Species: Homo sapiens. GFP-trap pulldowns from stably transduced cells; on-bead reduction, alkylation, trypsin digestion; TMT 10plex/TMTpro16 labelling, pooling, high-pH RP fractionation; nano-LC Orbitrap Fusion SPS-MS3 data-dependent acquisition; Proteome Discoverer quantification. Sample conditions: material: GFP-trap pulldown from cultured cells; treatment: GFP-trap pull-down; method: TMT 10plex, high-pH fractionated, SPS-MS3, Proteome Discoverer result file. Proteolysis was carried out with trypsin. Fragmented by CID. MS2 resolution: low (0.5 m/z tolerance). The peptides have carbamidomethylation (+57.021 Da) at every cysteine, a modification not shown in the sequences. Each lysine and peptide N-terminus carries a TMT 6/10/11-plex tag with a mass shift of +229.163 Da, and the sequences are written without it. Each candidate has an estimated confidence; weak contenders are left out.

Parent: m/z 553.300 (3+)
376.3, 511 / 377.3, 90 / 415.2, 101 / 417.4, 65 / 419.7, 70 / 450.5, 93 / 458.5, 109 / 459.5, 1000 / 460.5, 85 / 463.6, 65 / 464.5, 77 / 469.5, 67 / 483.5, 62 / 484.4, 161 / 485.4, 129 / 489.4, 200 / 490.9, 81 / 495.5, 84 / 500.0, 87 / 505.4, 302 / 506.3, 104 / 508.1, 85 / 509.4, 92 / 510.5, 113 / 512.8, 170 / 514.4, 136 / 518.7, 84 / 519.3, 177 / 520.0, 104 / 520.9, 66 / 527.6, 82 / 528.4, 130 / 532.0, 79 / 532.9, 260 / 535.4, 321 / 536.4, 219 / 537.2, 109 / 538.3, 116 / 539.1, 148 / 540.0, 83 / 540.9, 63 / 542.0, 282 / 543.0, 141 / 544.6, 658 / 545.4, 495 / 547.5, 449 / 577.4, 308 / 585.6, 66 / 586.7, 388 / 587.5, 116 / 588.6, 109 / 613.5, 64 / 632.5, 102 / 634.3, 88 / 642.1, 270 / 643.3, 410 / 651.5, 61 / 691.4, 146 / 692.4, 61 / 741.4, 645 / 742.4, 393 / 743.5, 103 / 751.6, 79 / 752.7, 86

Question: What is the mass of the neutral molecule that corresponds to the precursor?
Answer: The neutral mass is 1656.878 Da, from (m/z − 1.00728) × 3.

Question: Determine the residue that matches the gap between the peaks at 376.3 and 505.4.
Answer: The separation is 129.1, consistent with glutamate (E) at residue mass 129.0.

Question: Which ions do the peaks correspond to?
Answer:
y6^2+ 459.5
b4 741.4
y1 376.3
prec-18^3+ 547.5
b4 13C 742.4
b8^2+ 577.4
y2 505.4
b9^2+ 642.1
b7^2+ 512.8
b6^2+ 484.4
y4 691.4
y2 13C 506.3
y1 13C 377.3
y3 634.3
b5^2+ 419.7
y4 13C 692.4

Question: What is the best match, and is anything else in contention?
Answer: DIPWPEGEEK
How sure: 99%

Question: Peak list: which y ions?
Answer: y1, y2, y3, y4 and y6.

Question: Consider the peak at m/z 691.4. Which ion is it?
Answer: m/z 691.4 is due to y4, that is, the last 4 residues (GEEK), charge 1+.

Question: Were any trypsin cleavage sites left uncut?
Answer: Zero.

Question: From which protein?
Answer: Serine/threonine-protein kinase greatwall (MASTL, Q96GX5), residues 794 to 803.